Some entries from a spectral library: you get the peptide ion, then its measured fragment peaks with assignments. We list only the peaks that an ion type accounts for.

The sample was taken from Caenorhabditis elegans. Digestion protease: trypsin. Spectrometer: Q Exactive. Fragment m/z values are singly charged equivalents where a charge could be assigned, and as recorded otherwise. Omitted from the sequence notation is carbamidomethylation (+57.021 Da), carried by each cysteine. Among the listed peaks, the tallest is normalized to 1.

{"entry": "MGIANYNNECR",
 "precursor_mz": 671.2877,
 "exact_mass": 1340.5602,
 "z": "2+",
 "mass": [158.0925,175.1189,186.0877,189.0688,302.1530,335.1487,464.1970,470.2065,578.2385,675.2507,692.2782,855.3370,952.3525,969.3806,1023.3970,1040.4229,1210.5402],
 "rel_int": [0.107,0.353,0.198,0.446,0.359,0.200,0.101,0.052,0.117,0.070,0.701,0.317,0.054,0.832,0.087,1.000,0.240],
 "annotation": ["y1-NH3","y1","internal AN","b2","b3","y2","y3","b5-NH3","y4","y5-NH3","y5","y6","y7-NH3","y7","y8-NH3","y8","y10"]}
How sure: near certain, 99%

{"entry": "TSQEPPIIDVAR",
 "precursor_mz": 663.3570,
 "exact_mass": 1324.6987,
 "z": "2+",
 "mass": [175.1185,230.1151,246.1568,258.1081,299.1342,446.1915,460.2504,573.3351,783.4693,880.5255,1009.5705],
 "rel_int": [0.035,0.019,0.023,0.021,0.027,0.017,0.018,0.025,0.036,1.000,0.018],
 "annotation": ["y1","internal QE-CO","y2","internal QE","b3-H2O","b4","y4","y5","y7","y8","y9"]}
How sure: near certain, 99%

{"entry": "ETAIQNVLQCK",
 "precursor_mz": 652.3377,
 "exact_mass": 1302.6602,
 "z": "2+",
 "mass": [147.1124,213.0861,284.1231,307.1425,435.2005,548.2844,761.3978,872.4230,889.4546],
 "rel_int": [0.954,0.552,0.218,1.000,0.445,0.461,0.422,0.289,0.978],
 "annotation": ["y1","b2-H2O","b3-H2O","y2","y3","y4","y6","y7-NH3","y7"]}
How sure: near certain, 99%

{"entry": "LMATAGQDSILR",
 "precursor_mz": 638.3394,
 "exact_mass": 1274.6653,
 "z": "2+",
 "mass": [145.0964,157.1083,173.0913,175.1187,217.1368,245.1317,316.1683,488.3173,603.3432,731.4033,788.4255,859.4619,960.5074,961.5124,1031.5448],
 "rel_int": [0.045,0.044,0.117,0.263,0.750,0.469,0.112,0.167,0.097,0.044,0.742,0.606,0.431,0.436,1.000],
 "annotation": ["internal AT-CO","y1-H2O","internal AT","y1","a2","b2","b3","y4","y5","y6","y7","y8","y9","y9 isotope","y10"]}
How sure: near certain, 99%